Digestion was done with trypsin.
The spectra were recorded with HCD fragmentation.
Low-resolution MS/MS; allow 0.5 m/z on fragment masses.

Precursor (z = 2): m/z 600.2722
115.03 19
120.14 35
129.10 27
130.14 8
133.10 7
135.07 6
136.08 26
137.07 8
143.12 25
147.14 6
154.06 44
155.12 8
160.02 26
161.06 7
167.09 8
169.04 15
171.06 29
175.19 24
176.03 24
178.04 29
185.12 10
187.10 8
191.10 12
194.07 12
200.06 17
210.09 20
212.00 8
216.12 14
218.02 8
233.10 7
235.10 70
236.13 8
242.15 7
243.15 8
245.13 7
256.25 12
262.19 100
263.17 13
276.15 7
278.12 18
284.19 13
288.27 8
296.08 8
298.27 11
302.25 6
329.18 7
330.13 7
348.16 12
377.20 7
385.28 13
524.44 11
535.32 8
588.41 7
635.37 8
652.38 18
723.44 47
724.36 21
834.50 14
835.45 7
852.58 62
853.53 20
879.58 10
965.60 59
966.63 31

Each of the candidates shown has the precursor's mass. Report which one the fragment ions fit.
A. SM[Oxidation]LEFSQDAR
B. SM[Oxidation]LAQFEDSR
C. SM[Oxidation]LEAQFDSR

SM[Oxidation]LEAQFDSR, option C.

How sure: 99%
Assigned peaks: F immonium 120.14, y1 175.19, b2 235.10, y2-NH3 245.13, y2 262.19, b3-H2O 330.13, b3 348.16, y3 377.20, y4 524.44, y5-NH3 635.37, y5 652.38, y6 723.44, y6 13C 724.36, y7 852.58, y7 13C 853.53, y8 965.60, y8 13C 966.63